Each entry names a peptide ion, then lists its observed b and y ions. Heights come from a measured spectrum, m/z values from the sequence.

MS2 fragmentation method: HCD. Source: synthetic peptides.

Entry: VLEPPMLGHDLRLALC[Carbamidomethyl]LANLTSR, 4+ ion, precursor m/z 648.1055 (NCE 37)
mass:175.119, relInt:137, ann:y_1
mass:182.103, relInt:18, ann:y_3(2+)
mass:213.160, relInt:671, ann:b_2
mass:262.151, relInt:38, ann:y_2
mass:363.199, relInt:112, ann:y_3
mass:476.283, relInt:104, ann:y_4
mass:584.989, relInt:44, ann:y_15(3+)
mass:590.326, relInt:282, ann:y_5
mass:641.691, relInt:69, ann:y_17(3+)
mass:661.363, relInt:247, ann:y_6
mass:685.371, relInt:32, ann:y_18(3+)
mass:694.396, relInt:38, ann:y_12(2+)
mass:717.722, relInt:340, ann:y_19(3+)
mass:750.073, relInt:846, ann:y_20(3+)
mass:750.938, relInt:999, ann:y_13(2+)
mass:774.447, relInt:134, ann:y_7
mass:808.451, relInt:177, ann:y_14(2+)
mass:876.981, relInt:149, ann:y_15(2+)
mass:905.491, relInt:755, ann:y_16(2+)
mass:934.477, relInt:144, ann:y_8
mass:962.033, relInt:479, ann:y_17(2+)
mass:1027.553, relInt:285, ann:y_18(2+)
mass:1047.562, relInt:70, ann:y_9
mass:1076.080, relInt:767, ann:y_19(2+)
mass:1118.599, relInt:54, ann:y_10
mass:1124.606, relInt:67, ann:y_20(2+)
mass:1231.683, relInt:48, ann:y_11

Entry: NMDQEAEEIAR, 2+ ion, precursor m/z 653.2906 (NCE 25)
mass:175.119, relInt:50, ann:y_1
mass:246.091, relInt:369, ann:b_2
mass:246.156, relInt:123, ann:y_2
mass:359.240, relInt:81, ann:y_3
mass:361.118, relInt:134, ann:b_3
mass:473.235, relInt:27, ann:y_8(2+)
mass:488.283, relInt:138, ann:y_4
mass:489.176, relInt:85, ann:b_4
mass:530.749, relInt:31, ann:y_9(2+)
mass:596.269, relInt:105, ann:y_10(2+)
mass:617.325, relInt:208, ann:y_5
mass:618.219, relInt:98, ann:b_5
mass:688.362, relInt:451, ann:y_6
mass:689.256, relInt:28, ann:b_6
mass:817.405, relInt:373, ann:y_7
mass:945.464, relInt:324, ann:y_8
mass:947.341, relInt:21, ann:b_8
mass:1060.491, relInt:999, ann:y_9
mass:1131.462, relInt:5, ann:b_10
mass:1191.531, relInt:14, ann:y_10

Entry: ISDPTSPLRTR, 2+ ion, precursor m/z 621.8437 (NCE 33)
mass:175.119, relInt:140, ann:y_1
mass:201.123, relInt:11, ann:b_2
mass:276.167, relInt:15, ann:y_2
mass:316.150, relInt:8, ann:b_3
mass:321.706, relInt:12, ann:y_5(2+)
mass:365.222, relInt:11, ann:y_6(2+)
mass:415.746, relInt:6, ann:y_7(2+)
mass:464.272, relInt:999, ann:y_8(2+)
mass:521.786, relInt:21, ann:y_9(2+)
mass:565.302, relInt:34, ann:y_10(2+)
mass:642.405, relInt:23, ann:y_5
mass:830.484, relInt:16, ann:y_7
mass:927.537, relInt:28, ann:y_8